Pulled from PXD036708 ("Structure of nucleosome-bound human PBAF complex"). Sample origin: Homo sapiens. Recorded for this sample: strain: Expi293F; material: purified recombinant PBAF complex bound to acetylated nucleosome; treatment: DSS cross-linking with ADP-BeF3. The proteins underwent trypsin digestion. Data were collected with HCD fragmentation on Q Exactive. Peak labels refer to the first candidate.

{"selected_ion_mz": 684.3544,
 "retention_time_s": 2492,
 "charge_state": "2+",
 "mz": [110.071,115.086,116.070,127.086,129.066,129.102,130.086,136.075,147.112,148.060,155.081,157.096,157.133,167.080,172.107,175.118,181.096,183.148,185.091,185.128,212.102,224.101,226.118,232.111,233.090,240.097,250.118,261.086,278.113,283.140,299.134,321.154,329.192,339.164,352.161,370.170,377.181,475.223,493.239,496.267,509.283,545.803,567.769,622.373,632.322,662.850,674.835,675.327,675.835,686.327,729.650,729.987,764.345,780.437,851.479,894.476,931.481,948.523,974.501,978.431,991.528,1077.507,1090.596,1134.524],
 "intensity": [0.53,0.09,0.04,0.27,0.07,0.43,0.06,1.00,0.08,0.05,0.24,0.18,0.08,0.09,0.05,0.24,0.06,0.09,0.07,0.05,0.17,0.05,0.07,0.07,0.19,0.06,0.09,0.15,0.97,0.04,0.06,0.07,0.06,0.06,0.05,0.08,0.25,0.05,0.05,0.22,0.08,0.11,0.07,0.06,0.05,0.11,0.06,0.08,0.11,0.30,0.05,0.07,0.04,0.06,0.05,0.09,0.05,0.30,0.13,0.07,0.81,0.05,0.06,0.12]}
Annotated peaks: 175.12 = y1+, 509.28 = y3+, 780.44 = y6+, 894.48 = y7+, 991.53 = y8+, 496.27 = y8++, 1090.60 = y9+, 545.80 = y9++, 278.11 = b2+, 377.18 = b3+, 329.19 = y2-NH3+, 974.50 = y8-NH3+, 261.09 = b2-NH3+, 250.12 = a2+, 675.84 = precursor-NH3++, 157.13 = int. AI-CO, 185.13 = int. AI, 212.10 = int. PN, 299.13 = int. PNS, 370.17 = int. PNSA, 136.08 = imm. Y
First choice: YNVPNSAIYK(carb)R (90%)
Molecular formula: C61H94N18O18; Calculated monoisotopic mass: 1366.6993 Da; Precursor error: -3.7 ppm; Taxon: Homo sapiens; Measured neutral mass: 1366.694 Da